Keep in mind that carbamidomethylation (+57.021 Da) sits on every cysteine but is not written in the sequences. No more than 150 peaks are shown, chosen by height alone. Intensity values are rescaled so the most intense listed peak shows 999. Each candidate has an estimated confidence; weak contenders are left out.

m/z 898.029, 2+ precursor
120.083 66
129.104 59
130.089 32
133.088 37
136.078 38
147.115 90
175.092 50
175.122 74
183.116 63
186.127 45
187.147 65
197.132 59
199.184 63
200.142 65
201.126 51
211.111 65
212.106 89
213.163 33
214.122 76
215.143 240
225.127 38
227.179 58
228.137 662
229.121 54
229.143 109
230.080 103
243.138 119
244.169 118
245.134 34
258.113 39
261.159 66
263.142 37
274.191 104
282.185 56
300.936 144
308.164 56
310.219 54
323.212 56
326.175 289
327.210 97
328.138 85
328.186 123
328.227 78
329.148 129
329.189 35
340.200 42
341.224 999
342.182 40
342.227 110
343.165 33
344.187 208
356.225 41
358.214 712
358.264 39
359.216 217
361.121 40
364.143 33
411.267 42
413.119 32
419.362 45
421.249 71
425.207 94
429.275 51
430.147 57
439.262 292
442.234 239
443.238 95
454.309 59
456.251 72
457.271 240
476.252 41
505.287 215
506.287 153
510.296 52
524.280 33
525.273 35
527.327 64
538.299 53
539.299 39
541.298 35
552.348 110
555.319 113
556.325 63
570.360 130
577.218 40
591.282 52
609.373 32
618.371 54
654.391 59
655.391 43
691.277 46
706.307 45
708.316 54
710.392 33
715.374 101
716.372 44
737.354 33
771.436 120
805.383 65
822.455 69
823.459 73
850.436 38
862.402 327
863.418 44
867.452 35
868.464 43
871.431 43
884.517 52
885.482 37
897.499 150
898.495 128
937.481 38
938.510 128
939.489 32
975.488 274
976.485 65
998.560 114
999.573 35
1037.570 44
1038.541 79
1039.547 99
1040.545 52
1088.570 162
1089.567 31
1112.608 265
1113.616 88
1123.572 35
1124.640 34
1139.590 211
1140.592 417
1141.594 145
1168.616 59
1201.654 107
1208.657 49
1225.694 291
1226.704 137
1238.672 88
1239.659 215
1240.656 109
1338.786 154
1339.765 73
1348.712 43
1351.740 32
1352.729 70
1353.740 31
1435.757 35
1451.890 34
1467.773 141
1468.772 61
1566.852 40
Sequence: EITLLLNNLSETLPPK (confident)
Chemical formula: C81H139N19O26; Calculated monoisotopic mass: 1794.0139 Da; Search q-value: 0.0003; Precursor neutral mass: 1794.043 Da; Residues whose order the peaks leave open: E1-I2, S10-T12
Peak assignments: y3 (341.224), b4-H2O (439.262), y11 (1225.694), b3-H2O (326.175), y10 (1112.608), b4 (457.271), a2 (215.143), b3 (344.187), y12 (1338.786), y11 isotope (1226.704), b5 (570.360), y7 (771.436), b2 (243.138), y2 (244.169), y9 (998.560), y3 isotope (342.227), b5-H2O (552.348), y1 (147.115), y10 isotope (1113.616), int(ITL) (328.227), y4 (454.309), y1-H2O (129.104), y3-H2O (323.212), int(ITL-H2O) (310.219), y8 (884.517), a4 (429.275), y11-NH3 (1208.657), int(LNN) (342.182), b2-H2O (225.127), y1-NH3 (130.089)

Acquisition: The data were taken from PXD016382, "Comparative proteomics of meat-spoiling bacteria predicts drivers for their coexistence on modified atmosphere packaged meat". Sample details: material: bacterial cells; medium: meat simulation medium; time: exponential growth phase. Proteolysis: trypsin. Precursors were fragmented using HCD; instrument: Q Exactive HF-X.